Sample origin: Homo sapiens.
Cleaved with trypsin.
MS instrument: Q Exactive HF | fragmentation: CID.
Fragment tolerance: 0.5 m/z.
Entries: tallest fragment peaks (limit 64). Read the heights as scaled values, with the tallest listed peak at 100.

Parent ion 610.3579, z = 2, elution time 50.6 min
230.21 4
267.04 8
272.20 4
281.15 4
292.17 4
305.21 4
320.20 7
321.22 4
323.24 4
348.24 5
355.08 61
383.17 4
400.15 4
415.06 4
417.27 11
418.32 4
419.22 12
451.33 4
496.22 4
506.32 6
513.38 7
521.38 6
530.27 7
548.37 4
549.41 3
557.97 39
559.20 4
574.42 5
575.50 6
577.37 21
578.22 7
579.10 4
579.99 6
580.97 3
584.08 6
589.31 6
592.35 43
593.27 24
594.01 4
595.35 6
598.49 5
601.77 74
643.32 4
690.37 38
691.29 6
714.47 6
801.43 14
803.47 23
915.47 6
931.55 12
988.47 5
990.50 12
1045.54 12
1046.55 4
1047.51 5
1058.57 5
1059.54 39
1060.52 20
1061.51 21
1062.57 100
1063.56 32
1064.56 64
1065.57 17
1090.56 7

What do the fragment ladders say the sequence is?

The precursor sits at m/z 610.3579 with charge 2+, so the neutral mass is 1218.701 Da.

Reading the y ions from the C-terminus, with water plus a proton (19.018) as the start:
y(n) 417.27: +398.25 = an unassigned stretch
y(n) 530.27: +113.00 = L/I
y(n) 643.32: +113.05 = L/I
y(n) 714.47: +71.15 = A
y(n) 801.43: +86.96 = S
Remainder from the last y ion to MH+: 418.28 = N with the terminal +304.21

Reading the b ions from the N-terminus, with a proton (1.007) as the start:
b1 419.22: +418.21 = N with the terminal +304.21
b2 506.32: +87.10 = S
b3 577.37: +71.05 = A
b4 690.37: +113.00 = L/I
b5 803.47: +113.10 = L/I
b6 931.55: +128.08 = Q
b7 1045.54: +113.99 = N
Difference between MH+ less water and the last b ion: 156.16 = R

The peptide matched here is [TMTpro]-NSAILQNR; its mass is calculated as 1218.701 Da. The steps do not tell L from I, so the letters chosen there are not shown by the ladders.

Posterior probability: 0.99
Annotated peaks: 272.20: y(2)-NH3; 400.15: y(3)-NH3; 417.27: y(3); 418.32: y(3) isotope; 419.22: b(1); 506.32: b(2); 530.27: y(4); 577.37: b(3); 578.22: b(3) isotope; 643.32: y(5); 690.37: b(4); 691.29: b(4) isotope; 714.47: y(6); 801.43: y(7); 803.47: b(5); 931.55: b(6); 1045.54: b(7); 1046.55: b(7) isotope